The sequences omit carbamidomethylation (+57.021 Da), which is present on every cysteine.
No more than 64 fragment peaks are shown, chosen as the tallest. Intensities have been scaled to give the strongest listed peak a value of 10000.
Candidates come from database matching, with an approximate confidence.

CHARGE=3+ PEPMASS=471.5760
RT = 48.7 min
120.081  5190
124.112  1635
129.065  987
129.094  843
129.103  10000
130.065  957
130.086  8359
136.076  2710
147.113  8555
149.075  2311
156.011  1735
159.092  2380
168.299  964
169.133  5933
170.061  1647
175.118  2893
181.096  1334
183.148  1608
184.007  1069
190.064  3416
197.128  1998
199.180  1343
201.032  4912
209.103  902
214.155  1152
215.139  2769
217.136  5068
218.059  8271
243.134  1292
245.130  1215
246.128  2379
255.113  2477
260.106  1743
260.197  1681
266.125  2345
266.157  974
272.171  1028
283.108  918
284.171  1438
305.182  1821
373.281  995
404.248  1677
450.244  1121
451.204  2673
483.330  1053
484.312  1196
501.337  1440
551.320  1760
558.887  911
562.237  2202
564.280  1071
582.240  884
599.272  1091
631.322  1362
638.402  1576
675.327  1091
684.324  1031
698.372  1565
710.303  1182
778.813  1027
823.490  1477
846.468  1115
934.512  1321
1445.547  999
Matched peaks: 129.103 -> y1-H2O, 130.086 -> y1-NH3, 147.113 -> y1, 190.064 -> a2, 218.059 -> b2, 260.197 -> y2, 373.281 -> y3, 450.244 -> int(AHQL), 451.204 -> int(QNAH), 483.330 -> y4-H2O, 484.312 -> y4-NH3, 501.337 -> y4, 638.402 -> y5, 823.490 -> y7, 934.512 -> y8-NH3
Peptide matches:
1) GCIMQNAHQLLK (confidence 0.99)
Modified residues: only the fixed ones
Elemental formula: C59H101N19O17S2
Precursor mass error: -0.2 ppm
Backbone bonds with an ion: 7 of 11
Organism: Proteus mirabilis

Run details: Organisms in this study: Candida albicans and Proteus mirabilis HI4320. Conditions of this sample: strain: HI4320; medium: KBM cell culture medium; treatment: none (unconditioned medium); time: 5 h. The peptides result from digestion with trypsin. Analysis was carried out on Q Exactive HF.